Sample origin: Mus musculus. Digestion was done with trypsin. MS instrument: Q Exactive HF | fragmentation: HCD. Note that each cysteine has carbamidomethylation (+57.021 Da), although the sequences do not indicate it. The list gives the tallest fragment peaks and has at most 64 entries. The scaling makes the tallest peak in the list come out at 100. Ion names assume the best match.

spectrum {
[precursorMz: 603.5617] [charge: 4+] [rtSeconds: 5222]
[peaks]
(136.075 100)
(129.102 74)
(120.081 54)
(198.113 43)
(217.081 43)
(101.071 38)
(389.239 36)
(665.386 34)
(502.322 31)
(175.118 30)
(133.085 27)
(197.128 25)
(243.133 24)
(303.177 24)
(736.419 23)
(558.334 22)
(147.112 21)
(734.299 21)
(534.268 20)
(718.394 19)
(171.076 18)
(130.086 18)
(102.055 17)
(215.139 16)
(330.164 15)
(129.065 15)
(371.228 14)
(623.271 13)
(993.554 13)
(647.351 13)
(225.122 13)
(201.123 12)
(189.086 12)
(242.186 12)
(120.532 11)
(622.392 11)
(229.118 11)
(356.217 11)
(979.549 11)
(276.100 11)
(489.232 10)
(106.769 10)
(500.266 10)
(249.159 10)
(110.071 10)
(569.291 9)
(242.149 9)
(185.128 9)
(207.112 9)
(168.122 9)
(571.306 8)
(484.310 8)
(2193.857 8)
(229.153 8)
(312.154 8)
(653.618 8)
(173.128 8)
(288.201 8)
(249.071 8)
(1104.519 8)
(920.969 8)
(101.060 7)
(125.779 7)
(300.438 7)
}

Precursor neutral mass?
It is 2410.218 Da, since (m/z − 1.00728) × 4 gives that value.

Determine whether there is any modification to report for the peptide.
Yes; oxidation on M5 and glutarylation on K18.

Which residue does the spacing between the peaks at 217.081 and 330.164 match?
The spacing comes out at 113.083. That corresponds to leucine or isoleucine (L/I), residue mass 113.084.

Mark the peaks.
ion	m/z
y_1	147.112
y_2	389.239
y_3	502.322
y_4	665.386
y_5	736.419
b_2	217.081
b_3	330.164
b_6	734.299
y_1-H2O	129.102
y_1-NH3	130.086
y_2-H2O	371.228
y_3-H2O	484.310
b_3-H2O	312.154
a_2	189.086
int LKEE	500.266
imm. Q	101.071
imm. E	102.055
imm. Y	136.075

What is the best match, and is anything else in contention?
TDLEM[Oxidation]QIESLKEELAYLK[Glutaryl]K
Posterior probability: 0.90

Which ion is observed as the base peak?
The peak at m/z 136.075 is assigned to imm. Y, which represents the immonium ion of tyrosine.

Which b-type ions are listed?
b2, b3 and b6.

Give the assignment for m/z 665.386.
It is y_4 at m/z 665.386: the last 4 residues (YLKK), charge 1+.